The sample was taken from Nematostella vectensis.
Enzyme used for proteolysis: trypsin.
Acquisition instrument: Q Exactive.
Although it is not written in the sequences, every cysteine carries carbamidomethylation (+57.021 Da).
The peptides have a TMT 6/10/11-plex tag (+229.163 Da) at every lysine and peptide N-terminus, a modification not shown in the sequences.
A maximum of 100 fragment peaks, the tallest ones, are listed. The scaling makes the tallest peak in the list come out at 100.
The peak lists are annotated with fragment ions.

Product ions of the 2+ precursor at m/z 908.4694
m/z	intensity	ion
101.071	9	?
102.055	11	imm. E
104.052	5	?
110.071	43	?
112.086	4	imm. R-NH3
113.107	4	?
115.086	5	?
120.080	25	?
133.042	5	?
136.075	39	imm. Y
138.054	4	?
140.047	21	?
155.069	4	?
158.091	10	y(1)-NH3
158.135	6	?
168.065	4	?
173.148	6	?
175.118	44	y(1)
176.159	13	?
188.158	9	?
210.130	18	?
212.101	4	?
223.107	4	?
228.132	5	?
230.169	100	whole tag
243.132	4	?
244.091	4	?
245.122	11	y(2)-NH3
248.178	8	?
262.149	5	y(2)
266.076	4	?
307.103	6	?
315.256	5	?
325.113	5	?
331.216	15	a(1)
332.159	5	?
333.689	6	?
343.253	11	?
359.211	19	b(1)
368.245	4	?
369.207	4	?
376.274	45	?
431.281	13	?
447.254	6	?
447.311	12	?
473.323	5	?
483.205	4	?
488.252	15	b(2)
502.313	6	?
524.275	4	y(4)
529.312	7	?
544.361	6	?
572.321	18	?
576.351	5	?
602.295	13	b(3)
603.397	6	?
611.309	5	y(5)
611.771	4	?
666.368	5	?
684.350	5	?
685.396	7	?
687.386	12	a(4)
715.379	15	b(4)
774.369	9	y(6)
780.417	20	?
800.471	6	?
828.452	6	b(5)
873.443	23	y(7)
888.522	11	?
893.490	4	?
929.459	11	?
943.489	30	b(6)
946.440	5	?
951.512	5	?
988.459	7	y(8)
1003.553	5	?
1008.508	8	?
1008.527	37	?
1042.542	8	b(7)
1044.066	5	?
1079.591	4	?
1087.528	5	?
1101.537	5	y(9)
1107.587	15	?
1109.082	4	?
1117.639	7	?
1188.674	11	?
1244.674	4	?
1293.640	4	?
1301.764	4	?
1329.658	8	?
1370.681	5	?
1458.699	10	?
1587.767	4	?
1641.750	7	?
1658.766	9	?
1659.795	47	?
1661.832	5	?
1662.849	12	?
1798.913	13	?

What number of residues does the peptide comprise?
Residues: 13.

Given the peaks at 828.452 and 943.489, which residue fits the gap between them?
Delta = 115.037; match: aspartate (D) (residue mass 115.027).

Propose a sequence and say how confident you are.
1) EENLLDVYSYVSR | 99%

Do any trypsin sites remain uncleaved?
There are none.